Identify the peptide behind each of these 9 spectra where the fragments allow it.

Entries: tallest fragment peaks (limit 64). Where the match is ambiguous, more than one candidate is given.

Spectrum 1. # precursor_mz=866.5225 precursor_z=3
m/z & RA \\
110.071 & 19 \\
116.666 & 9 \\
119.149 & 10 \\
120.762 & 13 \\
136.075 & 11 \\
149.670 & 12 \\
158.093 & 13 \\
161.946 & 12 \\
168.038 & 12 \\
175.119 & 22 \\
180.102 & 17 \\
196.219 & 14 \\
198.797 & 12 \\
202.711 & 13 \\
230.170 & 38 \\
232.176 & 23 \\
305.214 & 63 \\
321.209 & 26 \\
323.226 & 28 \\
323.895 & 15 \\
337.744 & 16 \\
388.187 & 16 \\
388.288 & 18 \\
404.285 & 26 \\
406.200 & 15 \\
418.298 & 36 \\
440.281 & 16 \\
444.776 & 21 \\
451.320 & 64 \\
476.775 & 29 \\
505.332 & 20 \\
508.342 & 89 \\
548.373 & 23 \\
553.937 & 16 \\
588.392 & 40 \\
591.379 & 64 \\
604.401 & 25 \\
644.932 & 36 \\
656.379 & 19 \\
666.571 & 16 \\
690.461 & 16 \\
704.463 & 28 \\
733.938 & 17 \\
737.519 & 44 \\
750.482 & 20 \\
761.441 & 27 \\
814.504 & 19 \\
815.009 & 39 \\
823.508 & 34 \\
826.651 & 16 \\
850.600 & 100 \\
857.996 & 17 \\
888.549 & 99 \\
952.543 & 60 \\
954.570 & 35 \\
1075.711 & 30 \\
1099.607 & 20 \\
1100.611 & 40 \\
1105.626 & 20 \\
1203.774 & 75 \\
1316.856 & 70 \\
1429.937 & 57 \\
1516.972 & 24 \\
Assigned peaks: 451.320 [y1 +K[TMTpro]] | 508.342 [y2 +G] | 952.543 [y6] | 476.775 [y6^2+] | 737.519 [b1 +[TMTpro]-K[TMTpro]] | 850.600 [b2 +L] | 1075.711 [b4 +PQ] | 1203.774 [b5 +Q] | 1316.856 [b6 +L] | 1429.937 [b7 +L] | 1516.972 [b8 +S] | 823.508 [b9^2+ +E] | 591.379 [y3-CH4SO] | 704.463 [y4-CH4SO] | 888.549 [y6-CH4SO] | 444.776 [y6-CH4SO^2+] | 750.482 [b8-NH3^2+] | 814.504 [b9-H2O^2+] | 305.214 [intact tag]
Sequences that fit: {"[TMTpro]-K[TMTpro]LPQQLLSEPSLM[Oxidation]GK[TMTpro]": "99%"}
Formula: C98[13C]21H204N22[15N]6O32S
Theoretical neutral mass: 2596.5444 Da
Precursor error: +0.5 ppm
Bond coverage: 10 of 14
Organism: Mus musculus

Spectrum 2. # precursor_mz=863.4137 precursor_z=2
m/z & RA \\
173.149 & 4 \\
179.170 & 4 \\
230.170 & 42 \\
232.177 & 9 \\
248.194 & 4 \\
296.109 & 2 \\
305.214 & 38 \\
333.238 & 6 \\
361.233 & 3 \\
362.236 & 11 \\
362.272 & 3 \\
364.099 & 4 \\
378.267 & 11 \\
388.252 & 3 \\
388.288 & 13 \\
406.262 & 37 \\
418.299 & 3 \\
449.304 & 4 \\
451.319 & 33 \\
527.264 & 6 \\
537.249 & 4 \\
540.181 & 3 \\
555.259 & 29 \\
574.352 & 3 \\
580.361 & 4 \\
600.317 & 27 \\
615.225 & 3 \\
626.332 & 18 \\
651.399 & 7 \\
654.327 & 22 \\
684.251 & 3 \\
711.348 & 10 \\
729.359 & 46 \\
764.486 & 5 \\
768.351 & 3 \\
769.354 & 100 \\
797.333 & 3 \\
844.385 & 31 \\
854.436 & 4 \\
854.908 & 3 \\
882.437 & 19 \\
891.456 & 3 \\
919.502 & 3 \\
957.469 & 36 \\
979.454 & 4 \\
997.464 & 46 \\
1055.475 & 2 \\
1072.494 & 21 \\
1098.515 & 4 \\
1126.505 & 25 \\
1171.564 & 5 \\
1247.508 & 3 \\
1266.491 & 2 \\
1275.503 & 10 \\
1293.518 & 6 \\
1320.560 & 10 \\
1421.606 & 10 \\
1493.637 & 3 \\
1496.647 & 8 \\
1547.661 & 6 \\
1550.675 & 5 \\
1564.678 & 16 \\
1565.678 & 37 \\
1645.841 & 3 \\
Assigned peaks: 451.319 [y1 +K[+304.2071]] | 600.317 [y2 +C[+45.9877]] | 729.359 [y3 +E] | 844.385 [y4 +D] | 957.469 [y5 +I] | 1072.494 [y6 +D] | 1171.564 [y7 +V] | 1320.560 [y8 +C[+45.9877]] | 406.262 [b1 +[+304.2071]-T] | 555.259 [b2 +C[+45.9877]] | 654.327 [b3 +V] | 769.354 [b4 +D] | 882.437 [b5 +I] | 997.464 [b6 +D] | 1126.505 [b7 +E] | 1275.503 [b8 +C[+45.9877]] | 711.348 [y3-H2O] | 1055.475 [y6-NH3] | 537.249 [b2-H2O] | 979.454 [b6-H2O] | 378.267 [a1] | 527.264 [a2] | 626.332 [a3] | 1098.515 [a7] | 1247.508 [a8] | 364.099 [int C[+45.9877]VD] | 305.214 [intact tag]
Sequences that fit: {"[+304.2071]-TC[+45.9877]VDIDEC[+45.9877]K[+304.2071]": "90%"}
Organism: Mus musculus

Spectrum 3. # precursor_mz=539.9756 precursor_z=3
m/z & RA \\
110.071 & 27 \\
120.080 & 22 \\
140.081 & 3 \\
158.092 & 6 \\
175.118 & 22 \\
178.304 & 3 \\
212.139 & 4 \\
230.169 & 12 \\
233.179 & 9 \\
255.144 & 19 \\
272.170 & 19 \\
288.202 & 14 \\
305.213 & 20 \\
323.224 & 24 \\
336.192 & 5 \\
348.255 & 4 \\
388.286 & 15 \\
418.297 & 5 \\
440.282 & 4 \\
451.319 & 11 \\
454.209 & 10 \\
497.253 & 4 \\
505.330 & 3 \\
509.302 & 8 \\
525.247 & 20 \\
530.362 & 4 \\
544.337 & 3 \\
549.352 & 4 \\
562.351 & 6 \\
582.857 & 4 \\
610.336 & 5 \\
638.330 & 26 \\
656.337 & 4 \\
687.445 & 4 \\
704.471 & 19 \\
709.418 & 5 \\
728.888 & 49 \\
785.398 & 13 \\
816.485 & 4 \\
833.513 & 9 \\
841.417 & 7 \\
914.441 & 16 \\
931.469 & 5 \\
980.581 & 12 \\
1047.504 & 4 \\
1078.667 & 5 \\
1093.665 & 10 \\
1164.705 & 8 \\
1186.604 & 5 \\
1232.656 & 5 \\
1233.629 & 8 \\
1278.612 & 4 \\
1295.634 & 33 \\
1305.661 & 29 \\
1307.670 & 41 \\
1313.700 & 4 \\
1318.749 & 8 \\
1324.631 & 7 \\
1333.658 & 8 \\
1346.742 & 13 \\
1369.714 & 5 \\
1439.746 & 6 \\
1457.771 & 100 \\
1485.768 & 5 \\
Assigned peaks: 175.118 [y1 +R] | 272.170 [y2 +P] | 704.471 [y3 +K[+304.2071]] | 833.513 [y4 +E] | 980.581 [y5 +F] | 1093.665 [y6 +L] | 1164.705 [y7 +A] | 582.857 [y7^2+] | 454.209 [b1 +[+304.2071]-C[+45.9877]] | 525.247 [b2 +A] | 638.330 [b3 +L] | 785.398 [b4 +F] | 914.441 [b5 +E] | 1346.742 [b6 +K[+304.2071]] | 158.092 [y1-NH3] | 255.144 [y2-NH3] | 687.445 [y3-NH3] | 816.485 [y4-NH3] | 497.253 [a2] | 610.336 [a3] | 1318.749 [a6] | 709.418 [int FEK[+304.2071]] | 120.080 [immonium F] | 305.213 [intact tag]
Sequences that fit: {"[+304.2071]-C[+45.9877]ALFEK[+304.2071]PR": "90%"}
Organism: Mus musculus

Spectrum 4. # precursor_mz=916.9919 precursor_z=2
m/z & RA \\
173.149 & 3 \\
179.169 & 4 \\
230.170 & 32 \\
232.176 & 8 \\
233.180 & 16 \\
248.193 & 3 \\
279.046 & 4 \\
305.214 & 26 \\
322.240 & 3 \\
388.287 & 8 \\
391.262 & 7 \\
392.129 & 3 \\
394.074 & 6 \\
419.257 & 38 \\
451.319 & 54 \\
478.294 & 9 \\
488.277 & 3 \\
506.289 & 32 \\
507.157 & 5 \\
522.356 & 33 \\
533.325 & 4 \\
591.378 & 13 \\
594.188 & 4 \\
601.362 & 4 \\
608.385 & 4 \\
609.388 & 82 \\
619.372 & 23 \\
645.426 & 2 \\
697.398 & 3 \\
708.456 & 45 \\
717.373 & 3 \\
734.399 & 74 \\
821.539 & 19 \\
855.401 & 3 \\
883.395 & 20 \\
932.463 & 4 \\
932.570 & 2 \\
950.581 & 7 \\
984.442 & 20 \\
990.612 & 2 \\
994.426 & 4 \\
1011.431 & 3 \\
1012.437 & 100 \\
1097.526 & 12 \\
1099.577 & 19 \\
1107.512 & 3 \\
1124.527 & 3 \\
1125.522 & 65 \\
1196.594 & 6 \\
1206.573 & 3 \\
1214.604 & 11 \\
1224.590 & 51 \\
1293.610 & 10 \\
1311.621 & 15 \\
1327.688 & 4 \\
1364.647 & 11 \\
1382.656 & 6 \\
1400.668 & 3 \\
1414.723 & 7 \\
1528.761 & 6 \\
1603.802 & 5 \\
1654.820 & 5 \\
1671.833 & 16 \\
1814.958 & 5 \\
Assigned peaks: 451.319 [y1 +K[+304.2071]] | 522.356 [y2 +A] | 609.388 [y3 +S] | 708.456 [y4 +V] | 821.539 [y5 +I] | 950.581 [y6 +E] | 1099.577 [y7 +C[+45.9877]] | 1214.604 [y8 +D] | 1327.688 [y9 +L] | 1414.723 [y10 +S] | 419.257 [b1 +[+304.2071]-N] | 506.289 [b2 +S] | 619.372 [b3 +L] | 734.399 [b4 +D] | 883.395 [b5 +C[+45.9877]] | 1012.437 [b6 +E] | 1125.522 [b7 +I] | 1224.590 [b8 +V] | 1311.621 [b9 +S] | 1382.656 [b10 +A] | 932.570 [y6-H2O] | 1196.594 [y8-H2O] | 488.277 [b2-H2O] | 601.362 [b3-H2O] | 717.373 [b4-NH3] | 994.426 [b6-H2O] | 1107.512 [b7-H2O] | 1206.573 [b8-H2O] | 1293.610 [b9-H2O] | 1364.647 [b10-H2O] | 391.262 [a1] | 478.294 [a2] | 591.378 [a3] | 855.401 [a5] | 984.442 [a6] | 1097.526 [a7] | 279.046 [int C[+45.9877]E] | 392.129 [int C[+45.9877]EI] | 394.074 [int DC[+45.9877]E] | 507.157 [int LDC[+45.9877]E] | 305.214 [intact tag]
Sequences that fit: {"[+304.2071]-NSLDC[+45.9877]EIVSAK[+304.2071]": "90%"}
Organism: Mus musculus

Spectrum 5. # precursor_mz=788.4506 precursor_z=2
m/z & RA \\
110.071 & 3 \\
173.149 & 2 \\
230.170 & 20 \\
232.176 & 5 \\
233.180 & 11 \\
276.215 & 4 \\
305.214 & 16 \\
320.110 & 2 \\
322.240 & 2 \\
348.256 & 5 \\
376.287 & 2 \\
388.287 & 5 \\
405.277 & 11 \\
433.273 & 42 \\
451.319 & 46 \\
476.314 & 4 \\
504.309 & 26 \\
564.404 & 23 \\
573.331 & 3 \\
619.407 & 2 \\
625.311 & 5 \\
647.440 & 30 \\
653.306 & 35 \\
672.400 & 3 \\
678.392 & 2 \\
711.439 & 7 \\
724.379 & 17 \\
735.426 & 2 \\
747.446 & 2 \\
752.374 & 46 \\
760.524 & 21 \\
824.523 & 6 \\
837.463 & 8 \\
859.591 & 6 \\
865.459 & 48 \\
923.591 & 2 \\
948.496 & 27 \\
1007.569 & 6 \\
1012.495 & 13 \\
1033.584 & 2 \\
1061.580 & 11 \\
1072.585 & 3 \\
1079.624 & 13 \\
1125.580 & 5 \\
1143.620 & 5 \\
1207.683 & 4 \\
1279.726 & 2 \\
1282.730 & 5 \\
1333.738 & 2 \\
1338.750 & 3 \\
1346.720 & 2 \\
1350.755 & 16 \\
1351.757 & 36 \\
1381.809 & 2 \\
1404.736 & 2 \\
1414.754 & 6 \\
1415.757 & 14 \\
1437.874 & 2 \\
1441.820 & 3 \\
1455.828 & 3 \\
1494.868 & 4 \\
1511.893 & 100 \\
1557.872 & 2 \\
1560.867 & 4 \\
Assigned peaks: 451.319 [y1 +K[+304.2071]] | 564.404 [y2 +I] | 711.439 [y3 +M[+15.9949]] | 824.523 [y4 +L] | 923.591 [y5 +V] | 1072.585 [y6 +C[+45.9877]] | 1143.620 [y7 +A] | 433.273 [b1 +[+304.2071]-Q] | 504.309 [b2 +A] | 653.306 [b3 +C[+45.9877]] | 752.374 [b4 +V] | 865.459 [b5 +L] | 1012.495 [b6 +M[+15.9949]] | 1125.580 [b7 +I] | 647.440 [y3-CH4SO] | 760.524 [y4-CH4SO] | 859.591 [y5-CH4SO] | 1079.624 [y7-CH4SO] | 948.496 [b6-CH4SO] | 1061.580 [b7-CH4SO] | 405.277 [a1] | 476.314 [a2] | 625.311 [a3] | 724.379 [a4] | 837.463 [a5] | 320.110 [int AC[+45.9877]V] | 305.214 [intact tag]
Sequences that fit: {"[+304.2071]-QAC[+45.9877]VLM[+15.9949]IK[+304.2071]": "90%"}
Organism: Mus musculus

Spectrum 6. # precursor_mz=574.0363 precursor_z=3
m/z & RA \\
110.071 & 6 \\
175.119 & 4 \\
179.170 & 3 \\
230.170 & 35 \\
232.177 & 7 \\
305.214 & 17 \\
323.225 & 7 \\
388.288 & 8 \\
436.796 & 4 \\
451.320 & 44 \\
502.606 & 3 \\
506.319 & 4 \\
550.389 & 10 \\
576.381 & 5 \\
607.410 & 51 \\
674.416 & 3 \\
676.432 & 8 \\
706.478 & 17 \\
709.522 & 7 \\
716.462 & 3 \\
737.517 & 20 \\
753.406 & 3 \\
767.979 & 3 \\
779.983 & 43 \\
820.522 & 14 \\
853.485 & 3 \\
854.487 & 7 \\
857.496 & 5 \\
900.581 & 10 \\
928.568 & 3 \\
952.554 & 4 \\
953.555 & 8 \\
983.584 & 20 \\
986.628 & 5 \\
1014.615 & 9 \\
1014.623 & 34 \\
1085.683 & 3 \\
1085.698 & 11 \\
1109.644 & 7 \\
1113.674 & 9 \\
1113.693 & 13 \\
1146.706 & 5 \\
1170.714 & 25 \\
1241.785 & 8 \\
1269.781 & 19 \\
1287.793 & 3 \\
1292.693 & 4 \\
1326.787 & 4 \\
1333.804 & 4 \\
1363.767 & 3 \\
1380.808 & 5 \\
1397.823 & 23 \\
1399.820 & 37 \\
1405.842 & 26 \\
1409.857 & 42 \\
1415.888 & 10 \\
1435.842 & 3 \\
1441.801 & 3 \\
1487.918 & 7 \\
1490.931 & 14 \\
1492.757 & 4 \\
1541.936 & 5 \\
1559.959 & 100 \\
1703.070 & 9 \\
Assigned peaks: 451.320 [y1 +K[TMTpro]] | 550.389 [y2 +V] | 607.410 [y3 +G] | 706.478 [y4 +V] | 820.522 [y5 +N] | 983.584 [y6 +Y] | 737.517 [b1 +[TMTpro]-K[TMTpro]] | 900.581 [b2 +Y] | 1014.623 [b3 +N] | 1113.693 [b4 +V] | 1170.714 [b5 +G] | 1269.781 [b6 +V] | 709.522 [a1] | 986.628 [a3] | 1085.698 [a4] | 1241.785 [a6] | 305.214 [intact tag]
Sequences that fit: {"[TMTpro]-K[TMTpro]YNVGVK[TMTpro]": "99%"}
Formula: C61[13C]21H137N13[15N]6O19
Theoretical neutral mass: 1719.0865 Da
Precursor error: +0.3 ppm
Bond coverage: 6 of 6
Organism: Mus musculus

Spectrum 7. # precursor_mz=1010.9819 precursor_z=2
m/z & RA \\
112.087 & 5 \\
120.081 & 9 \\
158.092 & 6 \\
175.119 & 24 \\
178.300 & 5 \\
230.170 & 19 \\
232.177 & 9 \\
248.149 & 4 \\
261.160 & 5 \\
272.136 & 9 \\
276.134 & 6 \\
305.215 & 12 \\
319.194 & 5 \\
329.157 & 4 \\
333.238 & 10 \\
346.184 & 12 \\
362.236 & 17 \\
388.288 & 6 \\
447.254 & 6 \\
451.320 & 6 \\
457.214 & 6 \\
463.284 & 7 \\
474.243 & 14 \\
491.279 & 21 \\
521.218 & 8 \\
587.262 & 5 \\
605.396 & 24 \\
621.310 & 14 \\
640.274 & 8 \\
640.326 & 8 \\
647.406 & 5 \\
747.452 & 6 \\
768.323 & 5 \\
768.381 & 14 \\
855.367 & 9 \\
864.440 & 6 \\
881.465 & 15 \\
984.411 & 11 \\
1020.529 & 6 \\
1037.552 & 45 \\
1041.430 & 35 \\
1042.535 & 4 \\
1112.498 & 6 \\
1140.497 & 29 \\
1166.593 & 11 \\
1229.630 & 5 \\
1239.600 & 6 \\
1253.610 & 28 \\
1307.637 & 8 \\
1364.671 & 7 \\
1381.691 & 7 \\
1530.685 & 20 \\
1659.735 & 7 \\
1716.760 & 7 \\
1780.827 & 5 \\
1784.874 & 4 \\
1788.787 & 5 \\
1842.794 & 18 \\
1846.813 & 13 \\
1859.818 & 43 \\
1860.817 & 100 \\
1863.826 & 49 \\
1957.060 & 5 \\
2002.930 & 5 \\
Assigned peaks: 175.119 [y1 +R] | 346.184 [y3 +GN] | 474.243 [y4 +Q] | 621.310 [y5 +F] | 768.381 [y6 +F] | 881.465 [y7 +L] | 1037.552 [y9 +GV] | 1166.593 [y10 +E] | 1381.691 [y12 +QS] | 1530.685 [y13 +C[+45.9877]] | 1659.735 [y14 +E] | 362.236 [b1 +[+304.2071]-G] | 491.279 [b2 +E] | 640.274 [b3 +C[+45.9877]] | 855.367 [b5 +QS] | 984.411 [b6 +E] | 1041.430 [b7 +G] | 1140.497 [b8 +V] | 158.092 [y1-NH3] | 272.136 [y2-NH3] | 329.157 [y3-NH3] | 457.214 [y4-NH3] | 864.440 [y7-NH3] | 1020.529 [y9-NH3] | 1364.671 [y12-NH3] | 463.284 [a2] | 1112.498 [a8] | 261.160 [int LF] | 276.134 [int FQ] | 112.087 [immonium R-NH3] | 120.081 [immonium F] | 305.215 [intact tag]
Sequences that fit: {"[+304.2071]-GEC[+45.9877]QSEGVLFFQGNR": "90%"}

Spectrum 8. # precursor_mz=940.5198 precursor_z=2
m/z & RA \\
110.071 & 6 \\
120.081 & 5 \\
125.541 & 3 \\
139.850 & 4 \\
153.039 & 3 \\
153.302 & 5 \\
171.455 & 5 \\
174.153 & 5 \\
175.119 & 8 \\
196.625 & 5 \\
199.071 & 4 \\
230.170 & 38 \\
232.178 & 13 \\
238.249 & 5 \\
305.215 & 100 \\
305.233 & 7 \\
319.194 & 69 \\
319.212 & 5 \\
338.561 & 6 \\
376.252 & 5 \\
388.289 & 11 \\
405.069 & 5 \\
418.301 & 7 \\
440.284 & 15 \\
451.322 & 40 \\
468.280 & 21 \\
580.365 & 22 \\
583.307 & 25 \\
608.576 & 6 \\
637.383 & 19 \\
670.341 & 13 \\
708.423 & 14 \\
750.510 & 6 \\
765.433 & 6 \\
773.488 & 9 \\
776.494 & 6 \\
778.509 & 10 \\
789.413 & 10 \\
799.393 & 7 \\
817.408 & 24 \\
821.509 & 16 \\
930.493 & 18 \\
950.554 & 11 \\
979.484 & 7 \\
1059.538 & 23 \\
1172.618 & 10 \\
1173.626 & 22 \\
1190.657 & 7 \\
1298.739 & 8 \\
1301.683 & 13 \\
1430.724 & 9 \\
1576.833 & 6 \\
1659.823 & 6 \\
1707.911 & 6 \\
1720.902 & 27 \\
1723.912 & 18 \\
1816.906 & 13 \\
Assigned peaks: 451.322 [y1 +K[TMTpro]] | 580.365 [y2 +E] | 708.423 [y3 +Q] | 821.509 [y4 +L] | 950.554 [y5 +E] | 468.280 [b1 +[TMTpro]-Y] | 583.307 [b2 +D] | 670.341 [b3 +S] | 817.408 [b4 +F] | 930.493 [b5 +I] | 1059.538 [b6 +E] | 1172.618 [b7 +L] | 799.393 [b4-H2O] | 440.284 [a1] | 789.413 [a4] | 120.081 [immonium F] | 305.215 [intact tag]
Sequences that fit: {"[TMTpro]-YDSFIELQEK[TMTpro]": "99%"}
Formula: C74[13C]14H136N14[15N]4O26
Theoretical neutral mass: 1879.0224 Da
Precursor error: +1.4 ppm
Bond coverage: 9 of 9
Organism: Mus musculus

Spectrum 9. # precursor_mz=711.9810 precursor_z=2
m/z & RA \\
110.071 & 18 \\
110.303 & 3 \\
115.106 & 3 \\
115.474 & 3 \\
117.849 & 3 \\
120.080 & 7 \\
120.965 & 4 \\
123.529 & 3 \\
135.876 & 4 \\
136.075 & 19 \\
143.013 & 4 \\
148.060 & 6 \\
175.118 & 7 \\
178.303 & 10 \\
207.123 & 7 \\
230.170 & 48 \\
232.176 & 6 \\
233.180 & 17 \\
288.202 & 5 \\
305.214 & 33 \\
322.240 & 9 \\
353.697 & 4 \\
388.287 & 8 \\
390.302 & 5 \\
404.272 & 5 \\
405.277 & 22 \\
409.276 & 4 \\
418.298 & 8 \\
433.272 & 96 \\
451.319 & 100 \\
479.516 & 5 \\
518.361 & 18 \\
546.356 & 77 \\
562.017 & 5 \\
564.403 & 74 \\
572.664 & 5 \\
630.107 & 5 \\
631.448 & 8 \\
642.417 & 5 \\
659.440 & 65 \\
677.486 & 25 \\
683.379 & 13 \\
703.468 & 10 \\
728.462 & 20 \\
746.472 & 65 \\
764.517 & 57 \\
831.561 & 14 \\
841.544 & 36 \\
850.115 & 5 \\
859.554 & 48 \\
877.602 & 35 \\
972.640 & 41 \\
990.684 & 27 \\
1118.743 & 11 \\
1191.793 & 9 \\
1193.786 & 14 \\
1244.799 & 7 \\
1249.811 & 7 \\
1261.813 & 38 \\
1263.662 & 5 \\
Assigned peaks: 451.319 [y1 +K[TMTpro]] | 564.403 [y2 +I] | 677.486 [y3 +I] | 764.517 [y4 +S] | 877.602 [y5 +L] | 990.684 [y6 +L] | 433.272 [b1 +[TMTpro]-Q] | 546.356 [b2 +L] | 659.440 [b3 +L] | 746.472 [b4 +S] | 859.554 [b5 +I] | 972.640 [b6 +I] | 642.417 [b3-NH3] | 728.462 [b4-H2O] | 841.544 [b5-H2O] | 405.277 [a1] | 518.361 [a2] | 631.448 [a3] | 831.561 [a5] | 703.468 [prec-NH3^2+] | 305.214 [intact tag]
Sequences that fit: {"[TMTpro]-QLLSIIK[TMTpro]": "35%", "[TMTpro]-QILSILK[TMTpro]": "30%", "[TMTpro]-QLLSLLK[TMTpro]": "30%"}

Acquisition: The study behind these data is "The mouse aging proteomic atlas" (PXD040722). Sample species: Mus musculus. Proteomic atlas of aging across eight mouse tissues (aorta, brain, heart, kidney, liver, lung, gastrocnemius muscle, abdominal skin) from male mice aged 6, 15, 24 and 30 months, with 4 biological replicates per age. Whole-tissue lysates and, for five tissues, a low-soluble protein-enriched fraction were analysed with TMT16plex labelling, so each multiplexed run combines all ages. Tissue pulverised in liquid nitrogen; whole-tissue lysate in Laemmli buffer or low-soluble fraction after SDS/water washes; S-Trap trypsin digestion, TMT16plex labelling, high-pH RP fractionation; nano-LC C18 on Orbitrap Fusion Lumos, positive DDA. The proteins underwent trypsin digestion. For these measurements the instrument was Orbitrap Fusion Lumos.